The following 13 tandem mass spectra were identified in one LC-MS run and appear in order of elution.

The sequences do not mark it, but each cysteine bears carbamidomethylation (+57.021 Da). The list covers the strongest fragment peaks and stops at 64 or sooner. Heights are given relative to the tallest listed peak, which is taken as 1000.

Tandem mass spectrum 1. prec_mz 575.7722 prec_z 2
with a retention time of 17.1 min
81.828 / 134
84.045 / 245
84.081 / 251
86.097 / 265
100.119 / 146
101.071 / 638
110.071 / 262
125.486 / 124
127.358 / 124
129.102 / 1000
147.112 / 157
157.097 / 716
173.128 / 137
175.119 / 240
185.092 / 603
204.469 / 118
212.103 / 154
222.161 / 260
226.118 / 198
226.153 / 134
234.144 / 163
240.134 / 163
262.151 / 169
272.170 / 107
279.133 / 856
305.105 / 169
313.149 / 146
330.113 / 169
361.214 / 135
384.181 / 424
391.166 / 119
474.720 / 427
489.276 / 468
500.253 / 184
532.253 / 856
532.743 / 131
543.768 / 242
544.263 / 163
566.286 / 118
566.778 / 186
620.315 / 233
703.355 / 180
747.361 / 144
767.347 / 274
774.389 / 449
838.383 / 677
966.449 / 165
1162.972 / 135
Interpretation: SPQAM[+15.9949]MGAVSR (confidence 0.95)
Precursor error: +2.4 ppm
Annotated peaks:
imm. Q-NH3: 84.05
imm. Q: 101.07
a2: 157.10
y1: 175.12
b2: 185.09
internal PQ: 226.12
y2: 262.15
b3: 313.15
y3: 361.21
b4: 384.18
y9-H2O^2: 474.72
y5: 489.28
y10-CH4SO^2: 500.25
y10^2: 532.25
parent-CH4SO^2: 543.77
y6: 620.32
y7-CH4SO: 703.36
y7: 767.35
y8-CH4SO: 774.39
y8: 838.38
y9: 966.45

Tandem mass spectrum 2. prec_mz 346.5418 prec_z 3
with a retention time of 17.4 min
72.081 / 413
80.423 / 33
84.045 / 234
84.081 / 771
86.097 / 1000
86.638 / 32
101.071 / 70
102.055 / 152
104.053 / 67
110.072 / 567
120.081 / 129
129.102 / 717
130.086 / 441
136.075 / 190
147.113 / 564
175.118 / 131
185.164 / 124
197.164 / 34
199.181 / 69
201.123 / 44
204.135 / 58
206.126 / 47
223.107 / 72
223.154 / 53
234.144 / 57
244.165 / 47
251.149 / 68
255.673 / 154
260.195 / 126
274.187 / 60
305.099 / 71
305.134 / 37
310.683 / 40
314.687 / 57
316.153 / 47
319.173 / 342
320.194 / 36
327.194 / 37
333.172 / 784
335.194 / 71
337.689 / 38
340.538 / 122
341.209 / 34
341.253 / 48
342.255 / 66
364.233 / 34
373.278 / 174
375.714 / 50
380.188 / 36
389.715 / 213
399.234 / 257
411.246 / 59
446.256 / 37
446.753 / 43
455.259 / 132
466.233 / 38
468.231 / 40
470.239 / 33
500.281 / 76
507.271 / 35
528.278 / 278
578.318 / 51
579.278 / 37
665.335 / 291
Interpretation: RIEEHLLK (confidence 0.99)
Precursor error: +0.6 ppm
Annotated peaks:
imm. E-H2O: 84.05
imm. K-NH3: 84.08
imm. L/I: 86.10
imm. E: 102.06
imm. H: 110.07
y1-H2O: 129.10
y1-NH3: 130.09
y1: 147.11
internal HL-CO: 223.15
internal HL: 251.15
y4^2: 255.67
y2: 260.20
y5^2: 320.19
b5^2: 333.17
parent-H2O^3: 340.54
internal HLL: 364.23
y3: 373.28
y6-H2O^2: 375.71
b6^2: 389.72
b3: 399.23
b7^2: 446.26
a4: 500.28
b4: 528.28
b5: 665.34

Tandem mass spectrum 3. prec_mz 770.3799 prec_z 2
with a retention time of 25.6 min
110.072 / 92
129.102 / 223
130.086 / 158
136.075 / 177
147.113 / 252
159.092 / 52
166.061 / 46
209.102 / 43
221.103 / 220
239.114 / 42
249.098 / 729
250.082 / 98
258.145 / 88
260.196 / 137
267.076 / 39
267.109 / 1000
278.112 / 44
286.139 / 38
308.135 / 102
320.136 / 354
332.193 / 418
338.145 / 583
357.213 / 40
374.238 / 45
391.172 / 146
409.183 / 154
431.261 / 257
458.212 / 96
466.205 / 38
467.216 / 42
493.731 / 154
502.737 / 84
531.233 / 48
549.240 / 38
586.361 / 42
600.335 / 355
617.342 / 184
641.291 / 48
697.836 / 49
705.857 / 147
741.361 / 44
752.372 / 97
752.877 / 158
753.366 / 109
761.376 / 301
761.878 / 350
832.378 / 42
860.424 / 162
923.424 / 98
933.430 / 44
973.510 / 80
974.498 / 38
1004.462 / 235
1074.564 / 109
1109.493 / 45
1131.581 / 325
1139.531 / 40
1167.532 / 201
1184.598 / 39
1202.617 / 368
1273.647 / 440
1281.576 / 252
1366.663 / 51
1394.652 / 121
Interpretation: EHAAGTINEWVGQK (confidence 0.99)
Precursor error: -1.6 ppm
Annotated peaks:
imm. H: 110.07
y1-H2O: 129.10
y1-NH3: 130.09
y1: 147.11
imm. W: 159.09
internal HA: 209.10
a2: 239.11
b2-H2O: 249.10
y2-NH3: 258.15
b2: 267.11
b3-H2O: 320.14
y3: 332.19
b3: 338.15
b4-H2O: 391.17
b4: 409.18
y4: 431.26
b5: 466.21
b6-H2O: 549.24
y5: 617.34
y13^2: 705.86
parent-H2O^2: 761.38
parent-H2O^2 M+1: 761.88
y7: 860.42
b9: 923.42
y8: 973.51
y9: 1074.56
b10: 1109.49
y10: 1131.58
y11-H2O: 1184.60
y11: 1202.62
y12: 1273.65
Likely co-fragmented peptide: RPTNTMMTAYNLK (2+, m/z 770.88): y2 260.20, y3 374.24, b7 832.38, b8 933.43, b9 1004.46, b10 1167.53, b11 1281.58, b12 1394.65

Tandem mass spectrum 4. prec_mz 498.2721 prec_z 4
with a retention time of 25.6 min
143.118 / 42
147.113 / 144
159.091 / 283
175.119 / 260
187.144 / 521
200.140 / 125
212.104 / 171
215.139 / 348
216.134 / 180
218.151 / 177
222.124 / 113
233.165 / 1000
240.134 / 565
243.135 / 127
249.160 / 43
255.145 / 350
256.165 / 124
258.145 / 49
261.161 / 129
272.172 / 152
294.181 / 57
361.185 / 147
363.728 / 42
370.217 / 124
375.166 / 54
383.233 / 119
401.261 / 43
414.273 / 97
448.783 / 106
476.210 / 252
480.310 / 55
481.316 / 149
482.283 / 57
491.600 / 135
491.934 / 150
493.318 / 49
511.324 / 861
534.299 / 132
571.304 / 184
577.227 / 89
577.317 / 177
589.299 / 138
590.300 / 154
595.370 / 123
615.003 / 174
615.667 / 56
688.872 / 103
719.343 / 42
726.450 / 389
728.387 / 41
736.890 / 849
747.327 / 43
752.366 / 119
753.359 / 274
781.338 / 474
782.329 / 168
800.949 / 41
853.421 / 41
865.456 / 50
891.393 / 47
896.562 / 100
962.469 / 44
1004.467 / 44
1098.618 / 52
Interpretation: FIEKPNYSDGISKPPVAK (confidence 0.99)
Precursor error: +1.1 ppm
Annotated peaks:
y1: 147.11
y2-H2O: 200.14
internal PN: 212.10
internal IE-CO: 215.14
internal SK: 216.13
y2: 218.15
a2: 233.17
internal EK-H2O: 240.13
internal IE: 243.14
y5^2: 256.17
internal EK: 258.15
b2: 261.16
internal PPV: 294.18
y7^2: 363.73
internal PNY: 375.17
y4: 414.27
y9^2: 448.78
y14^3: 491.60
y14^3 M+1: 491.93
y5: 511.32
y15^3: 534.30
internal PNYSD: 577.23
y16^3: 577.32
y17^3: 615.00
y7: 726.45
y14-NH3^2: 728.39
y14^2: 736.89
y15^2: 800.95
y16^2: 865.46
y9: 896.56
b8-NH3: 962.47
y11: 1098.62

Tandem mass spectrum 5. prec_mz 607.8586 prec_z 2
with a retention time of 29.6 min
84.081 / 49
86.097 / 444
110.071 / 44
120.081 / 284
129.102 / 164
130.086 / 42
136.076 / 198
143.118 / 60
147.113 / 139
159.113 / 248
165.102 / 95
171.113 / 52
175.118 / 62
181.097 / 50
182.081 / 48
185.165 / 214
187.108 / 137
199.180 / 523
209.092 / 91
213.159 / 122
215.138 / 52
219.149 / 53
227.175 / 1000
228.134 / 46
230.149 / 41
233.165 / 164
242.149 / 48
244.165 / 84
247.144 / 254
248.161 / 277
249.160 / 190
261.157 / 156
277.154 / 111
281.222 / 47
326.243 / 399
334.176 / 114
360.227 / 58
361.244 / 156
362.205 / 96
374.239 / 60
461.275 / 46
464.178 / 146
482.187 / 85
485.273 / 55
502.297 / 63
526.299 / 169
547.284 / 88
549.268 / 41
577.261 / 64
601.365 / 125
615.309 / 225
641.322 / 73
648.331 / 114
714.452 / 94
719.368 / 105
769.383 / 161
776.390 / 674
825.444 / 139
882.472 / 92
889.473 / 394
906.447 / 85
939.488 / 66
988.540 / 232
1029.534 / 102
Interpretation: ILVIGATGQAGSK (confidence 0.99)
Precursor error: -0.3 ppm
Annotated peaks:
imm. K-NH3: 84.08
imm. L/I: 86.10
y1-H2O: 129.10
y1-NH3: 130.09
internal IG-CO: 143.12
y1: 147.11
internal IG: 171.11
internal LV-CO: 185.17
a2: 199.18
internal LV: 213.16
b2: 227.18
internal IGA: 242.15
b3: 326.24
y4: 362.21
y6: 547.28
y7: 648.33
y8: 719.37
y9: 776.39
y10: 889.47
y11: 988.54

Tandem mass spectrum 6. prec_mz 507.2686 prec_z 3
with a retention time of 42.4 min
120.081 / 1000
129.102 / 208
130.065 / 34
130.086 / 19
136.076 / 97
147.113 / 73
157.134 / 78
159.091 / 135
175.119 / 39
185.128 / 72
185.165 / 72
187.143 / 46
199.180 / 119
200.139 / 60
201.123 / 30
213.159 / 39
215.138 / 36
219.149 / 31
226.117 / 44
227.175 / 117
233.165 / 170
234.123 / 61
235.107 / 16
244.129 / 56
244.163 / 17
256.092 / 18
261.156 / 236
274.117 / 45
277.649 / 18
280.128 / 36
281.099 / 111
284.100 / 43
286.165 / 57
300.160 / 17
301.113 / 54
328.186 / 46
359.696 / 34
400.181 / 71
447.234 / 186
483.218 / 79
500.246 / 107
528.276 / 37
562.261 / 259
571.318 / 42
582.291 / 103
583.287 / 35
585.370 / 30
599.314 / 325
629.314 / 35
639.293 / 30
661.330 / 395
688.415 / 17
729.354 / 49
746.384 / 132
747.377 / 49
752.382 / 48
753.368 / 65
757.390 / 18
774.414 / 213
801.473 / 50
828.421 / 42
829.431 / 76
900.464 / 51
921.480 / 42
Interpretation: AKDANVFIVDWNK (confidence 0.99)
Precursor error: +0.6 ppm
Annotated peaks:
imm. F: 120.08
y1-H2O: 129.10
y1-NH3: 130.09
y1: 147.11
imm. W: 159.09
internal IV-CO: 185.17
b2: 200.14
internal IV: 213.16
y2-NH3: 244.13
y2: 261.16
b6^2: 300.16
internal DAN: 301.11
internal IVD: 328.19
internal DANV: 400.18
y3: 447.23
b5-NH3: 483.22
b5: 500.25
b10-H2O^2: 528.28
y4: 562.26
a6: 571.32
b6-NH3: 582.29
b6: 599.31
y5: 661.33
b7-NH3: 729.35
b7: 746.38
y6-NH3: 757.39
y6: 774.41
y7: 921.48

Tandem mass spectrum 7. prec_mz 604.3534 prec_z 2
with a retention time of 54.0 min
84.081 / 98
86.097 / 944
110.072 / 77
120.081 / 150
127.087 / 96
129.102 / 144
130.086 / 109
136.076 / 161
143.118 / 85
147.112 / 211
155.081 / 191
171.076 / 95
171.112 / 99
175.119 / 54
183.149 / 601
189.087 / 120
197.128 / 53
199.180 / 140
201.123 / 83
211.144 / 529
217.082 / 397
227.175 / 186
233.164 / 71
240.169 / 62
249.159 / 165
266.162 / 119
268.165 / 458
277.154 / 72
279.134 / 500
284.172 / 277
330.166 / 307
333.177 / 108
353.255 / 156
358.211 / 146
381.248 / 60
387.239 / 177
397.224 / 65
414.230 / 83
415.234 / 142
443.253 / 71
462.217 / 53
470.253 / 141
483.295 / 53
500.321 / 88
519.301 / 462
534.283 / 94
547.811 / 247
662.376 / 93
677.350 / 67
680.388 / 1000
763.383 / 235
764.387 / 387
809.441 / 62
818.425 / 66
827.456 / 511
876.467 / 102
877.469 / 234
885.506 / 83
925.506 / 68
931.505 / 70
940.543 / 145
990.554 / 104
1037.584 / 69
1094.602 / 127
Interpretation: IGPLFPLWHK (confidence 0.99)
Precursor error: +0.7 ppm
Annotated peaks:
imm. K-NH3: 84.08
imm. L/I: 86.10
imm. H: 110.07
imm. F: 120.08
internal GP-CO: 127.09
y1-H2O: 129.10
y1-NH3: 130.09
a2: 143.12
y1: 147.11
internal GP: 155.08
b2: 171.11
internal PL-CO: 183.15
internal PL: 211.14
a3: 240.17
y2-H2O: 266.16
b3: 268.17
y2: 284.17
a4: 353.26
internal PLF: 358.21
b4: 381.25
internal PLW: 397.22
y6^2: 414.23
internal GPLF: 415.23
y3: 470.25
y8^2: 519.30
internal PLWH: 534.28
y9^2: 547.81
y5: 680.39
y6: 827.46
y7: 940.54
y8: 1037.58
y9: 1094.60
Likely co-fragmented peptide: TDLLSTLEGEK (2+, m/z 603.32): b2 217.08, b3 330.17, y3 333.18, b4 443.25, y4 462.22, y7 763.38, y8 876.47

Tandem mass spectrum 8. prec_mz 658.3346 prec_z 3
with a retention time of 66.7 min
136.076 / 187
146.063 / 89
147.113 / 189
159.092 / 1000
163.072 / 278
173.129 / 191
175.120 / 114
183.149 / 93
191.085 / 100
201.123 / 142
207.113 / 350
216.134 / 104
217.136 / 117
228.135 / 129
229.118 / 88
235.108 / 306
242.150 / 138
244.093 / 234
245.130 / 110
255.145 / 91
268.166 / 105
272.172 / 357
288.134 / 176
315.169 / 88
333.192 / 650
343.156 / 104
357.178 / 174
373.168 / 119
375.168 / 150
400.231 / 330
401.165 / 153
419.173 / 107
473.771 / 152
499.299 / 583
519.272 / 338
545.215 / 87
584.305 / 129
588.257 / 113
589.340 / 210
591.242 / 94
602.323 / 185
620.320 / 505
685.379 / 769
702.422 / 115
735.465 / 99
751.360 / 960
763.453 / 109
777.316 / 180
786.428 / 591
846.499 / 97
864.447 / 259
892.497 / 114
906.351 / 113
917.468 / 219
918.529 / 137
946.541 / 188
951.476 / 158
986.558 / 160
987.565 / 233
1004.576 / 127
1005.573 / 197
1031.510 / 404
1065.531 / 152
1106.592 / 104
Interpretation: GAIDQVASTVNMTWVQPR (confidence 0.99)
Precursor error: -0.8 ppm
Annotated peaks:
imm. W: 159.09
y1: 175.12
b3: 242.15
y2-NH3: 255.15
y2: 272.17
internal TVN: 315.17
b4: 357.18
y3: 400.23
internal MTW-H2O: 401.17
internal MTW: 419.17
y4: 499.30
b6: 584.31
y5: 685.38
y6: 786.43
y7: 917.47
y8: 1031.51

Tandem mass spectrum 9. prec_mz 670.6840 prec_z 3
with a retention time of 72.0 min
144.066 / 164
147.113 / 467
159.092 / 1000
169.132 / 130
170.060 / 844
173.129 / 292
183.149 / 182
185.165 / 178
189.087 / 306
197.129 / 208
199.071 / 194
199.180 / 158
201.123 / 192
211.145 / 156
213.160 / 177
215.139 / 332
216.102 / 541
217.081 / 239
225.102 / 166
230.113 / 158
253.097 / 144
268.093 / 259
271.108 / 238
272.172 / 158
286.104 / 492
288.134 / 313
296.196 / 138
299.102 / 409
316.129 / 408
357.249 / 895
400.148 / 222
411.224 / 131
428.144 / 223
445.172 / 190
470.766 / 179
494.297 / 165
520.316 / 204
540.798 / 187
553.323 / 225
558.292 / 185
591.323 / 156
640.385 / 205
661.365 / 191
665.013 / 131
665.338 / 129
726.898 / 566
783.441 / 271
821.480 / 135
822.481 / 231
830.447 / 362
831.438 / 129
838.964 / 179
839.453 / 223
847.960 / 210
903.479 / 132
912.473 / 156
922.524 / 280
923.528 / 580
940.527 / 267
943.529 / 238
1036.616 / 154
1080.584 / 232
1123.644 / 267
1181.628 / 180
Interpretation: WEEIGTLTHLYFYPLK (confidence 0.99)
Precursor error: +0.2 ppm
Annotated peaks:
y1: 147.11
imm. W: 159.09
a2: 288.13
b2: 316.13
y3: 357.25
b3: 445.17
y4: 520.32
y8^2: 540.80
y9^2: 591.32
parent-NH3^3: 665.01
y12^2: 726.90
y13^2: 783.44
y6: 830.45
y14-H2O^2: 838.96
y14-NH3^2: 839.45
y14^2: 847.96
y15-H2O^2: 903.48
y15^2: 912.47
y7: 943.53
y8: 1080.58
y9: 1181.63

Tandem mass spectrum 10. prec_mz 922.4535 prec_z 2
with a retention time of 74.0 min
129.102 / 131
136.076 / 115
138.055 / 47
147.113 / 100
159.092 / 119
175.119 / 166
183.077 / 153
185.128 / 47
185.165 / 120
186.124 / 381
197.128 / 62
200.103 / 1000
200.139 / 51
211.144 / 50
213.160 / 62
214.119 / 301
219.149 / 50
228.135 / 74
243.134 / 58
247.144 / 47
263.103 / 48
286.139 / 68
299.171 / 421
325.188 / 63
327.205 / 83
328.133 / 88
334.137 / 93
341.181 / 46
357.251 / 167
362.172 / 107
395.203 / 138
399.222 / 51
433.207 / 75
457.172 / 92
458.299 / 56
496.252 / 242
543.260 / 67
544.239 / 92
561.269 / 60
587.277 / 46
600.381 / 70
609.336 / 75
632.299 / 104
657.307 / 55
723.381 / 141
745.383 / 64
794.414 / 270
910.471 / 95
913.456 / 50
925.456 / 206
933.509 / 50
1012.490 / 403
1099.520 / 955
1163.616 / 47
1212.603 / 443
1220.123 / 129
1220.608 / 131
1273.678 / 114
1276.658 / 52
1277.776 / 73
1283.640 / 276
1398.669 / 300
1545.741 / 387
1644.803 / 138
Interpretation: AQVFDALSSMANITGYR (confidence 0.99)
Precursor error: -0.5 ppm
Annotated peaks:
imm. Y: 136.08
y1: 175.12
b2-NH3: 183.08
internal AL: 185.13
b2: 200.10
internal QV-CO: 200.14
internal VF-CO: 219.15
internal QV: 228.14
internal VF: 247.14
internal FD: 263.10
b3: 299.17
internal FDA: 334.14
internal VFD: 362.17
y3: 395.20
internal VFDA: 433.21
y4: 496.25
b5-H2O: 543.26
b5-NH3: 544.24
b5: 561.27
y5: 609.34
b6: 632.30
y6: 723.38
b7: 745.38
y7: 794.41
parent-H2O^2: 913.46
y8: 925.46
y9: 1012.49
y10: 1099.52
y11: 1212.60
y12: 1283.64
y13: 1398.67
y14: 1545.74
y15: 1644.80

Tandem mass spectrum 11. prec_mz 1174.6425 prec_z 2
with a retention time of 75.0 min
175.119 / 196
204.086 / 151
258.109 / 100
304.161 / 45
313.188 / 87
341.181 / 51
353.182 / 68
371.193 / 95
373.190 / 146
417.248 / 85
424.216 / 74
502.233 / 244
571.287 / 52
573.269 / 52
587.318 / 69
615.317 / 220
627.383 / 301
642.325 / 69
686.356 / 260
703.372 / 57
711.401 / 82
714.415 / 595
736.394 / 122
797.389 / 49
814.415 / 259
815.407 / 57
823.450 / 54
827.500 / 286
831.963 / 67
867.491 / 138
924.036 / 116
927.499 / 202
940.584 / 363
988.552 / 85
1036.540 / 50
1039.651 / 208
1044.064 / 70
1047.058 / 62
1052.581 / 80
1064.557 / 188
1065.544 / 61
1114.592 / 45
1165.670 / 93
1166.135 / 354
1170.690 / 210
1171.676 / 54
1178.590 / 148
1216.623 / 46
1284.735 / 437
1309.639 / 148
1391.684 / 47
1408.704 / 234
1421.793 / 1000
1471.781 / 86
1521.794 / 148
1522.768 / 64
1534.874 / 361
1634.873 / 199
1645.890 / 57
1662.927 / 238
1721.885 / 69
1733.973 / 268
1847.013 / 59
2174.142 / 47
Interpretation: MLQELAQIHNMVIISPILER (confidence 0.99)
Precursor error: -2.2 ppm
Annotated peaks:
y1: 175.12
internal QE: 258.11
y2: 304.16
internal LAQ: 313.19
internal LQE-H2O: 353.18
internal LQE: 371.19
b3: 373.19
y3: 417.25
b4: 502.23
a5: 587.32
b5: 615.32
y5: 627.38
b6: 686.36
y12^2: 711.40
y6: 714.42
b7-NH3: 797.39
b7: 814.42
y14-NH3^2: 823.45
y7: 827.50
y14^2: 831.96
y15^2: 867.49
y16^2: 924.04
b8: 927.50
y8: 940.58
y17^2: 988.55
y9: 1039.65
y18-NH3^2: 1044.06
y18^2: 1052.58
b9: 1064.56
parent-NH3^2: 1166.14
y10: 1170.69
b10: 1178.59
y11: 1284.74
b11: 1309.64
b12-NH3: 1391.68
b12: 1408.70
y12: 1421.79
b13: 1521.79
y13: 1534.87
b14: 1634.87
y14: 1662.93
y15: 1733.97

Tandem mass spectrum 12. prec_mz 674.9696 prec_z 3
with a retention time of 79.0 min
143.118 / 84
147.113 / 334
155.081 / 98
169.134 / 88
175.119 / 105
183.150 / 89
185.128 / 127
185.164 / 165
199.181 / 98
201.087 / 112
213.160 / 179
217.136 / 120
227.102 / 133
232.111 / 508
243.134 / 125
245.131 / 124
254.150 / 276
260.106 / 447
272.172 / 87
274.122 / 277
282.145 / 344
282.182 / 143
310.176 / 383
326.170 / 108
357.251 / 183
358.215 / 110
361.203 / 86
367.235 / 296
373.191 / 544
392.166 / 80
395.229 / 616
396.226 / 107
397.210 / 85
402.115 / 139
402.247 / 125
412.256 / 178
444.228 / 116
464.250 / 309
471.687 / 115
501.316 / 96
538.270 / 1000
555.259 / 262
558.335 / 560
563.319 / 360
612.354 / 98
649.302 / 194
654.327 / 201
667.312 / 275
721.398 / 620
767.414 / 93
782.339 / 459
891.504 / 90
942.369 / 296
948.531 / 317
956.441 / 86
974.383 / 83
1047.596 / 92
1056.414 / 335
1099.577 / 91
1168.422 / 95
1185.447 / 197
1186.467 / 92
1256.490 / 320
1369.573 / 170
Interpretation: [-17.0265]-QAVLCVLAENCDEPMYK (confidence 0.99)
Precursor error: -1.3 ppm
Annotated peaks:
y1: 147.11
a2: 155.08
internal LA: 185.13
internal VL-CO: 185.16
internal AE: 201.09
internal VL: 213.16
internal EP: 227.10
internal CV-CO: 232.11
a3: 254.15
internal CV: 260.11
internal LC: 274.12
b3: 282.15
y2: 310.18
a4: 367.24
internal VLC: 373.19
internal PMY: 392.17
b4: 395.23
internal AVLC: 444.23
y7^2: 471.69
y4: 538.27
b5: 555.26
y5-H2O: 649.30
b6: 654.33
y5: 667.31
b7: 767.41
y6: 782.34
y7: 942.37
y16^2: 956.44
y8: 1056.41
y9-NH3: 1168.42
y9: 1185.45
y10: 1256.49
y11: 1369.57

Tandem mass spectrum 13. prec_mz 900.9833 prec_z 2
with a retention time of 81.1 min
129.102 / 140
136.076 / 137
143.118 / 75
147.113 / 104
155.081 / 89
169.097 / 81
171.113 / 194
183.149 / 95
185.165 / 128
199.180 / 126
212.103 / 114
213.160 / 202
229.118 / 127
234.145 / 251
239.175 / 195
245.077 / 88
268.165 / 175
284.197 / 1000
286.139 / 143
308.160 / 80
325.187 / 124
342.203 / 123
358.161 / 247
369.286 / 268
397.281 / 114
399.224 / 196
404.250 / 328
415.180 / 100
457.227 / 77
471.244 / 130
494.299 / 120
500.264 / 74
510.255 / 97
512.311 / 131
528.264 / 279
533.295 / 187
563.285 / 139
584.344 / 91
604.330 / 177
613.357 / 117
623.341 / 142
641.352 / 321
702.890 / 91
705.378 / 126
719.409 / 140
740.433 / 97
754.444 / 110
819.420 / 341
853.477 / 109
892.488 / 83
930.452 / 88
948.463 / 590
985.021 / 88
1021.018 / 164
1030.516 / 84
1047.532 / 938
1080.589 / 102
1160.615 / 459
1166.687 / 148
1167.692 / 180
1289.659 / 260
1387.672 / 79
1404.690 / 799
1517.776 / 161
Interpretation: LGLIDEIVENTAEGLSK (confidence 0.99)
Precursor error: +0.2 ppm
Annotated peaks:
y1-H2O: 129.10
a2: 143.12
y1: 147.11
b2: 171.11
internal IV-CO: 185.17
internal IV: 213.16
internal ID: 229.12
y2: 234.15
internal DE: 245.08
b3: 284.20
internal LID: 342.20
internal IDE: 358.16
a4: 369.29
b4: 397.28
internal GLID: 399.22
y4: 404.25
internal DEIV: 457.23
internal LIDE: 471.24
b5-H2O: 494.30
b5: 512.31
y5: 533.30
y6: 604.33
a6: 613.36
b6-H2O: 623.34
b6: 641.35
y7: 705.38
y8: 819.42
y9-H2O: 930.45
y9: 948.46
y10: 1047.53
y11: 1160.62
y12: 1289.66
y13: 1404.69
y14: 1517.78

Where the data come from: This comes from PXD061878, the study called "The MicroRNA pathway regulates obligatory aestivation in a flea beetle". The sample was sourced from Psylliodes chrysocephalus. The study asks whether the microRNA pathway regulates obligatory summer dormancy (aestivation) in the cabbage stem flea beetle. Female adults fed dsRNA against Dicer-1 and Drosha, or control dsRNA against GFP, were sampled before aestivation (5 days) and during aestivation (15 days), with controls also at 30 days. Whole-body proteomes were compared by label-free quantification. Recorded for this sample: material: whole body, adult females (pool of 4). The proteins underwent trypsin digestion. The instrument was Q Exactive, and the fragmentation method was HCD.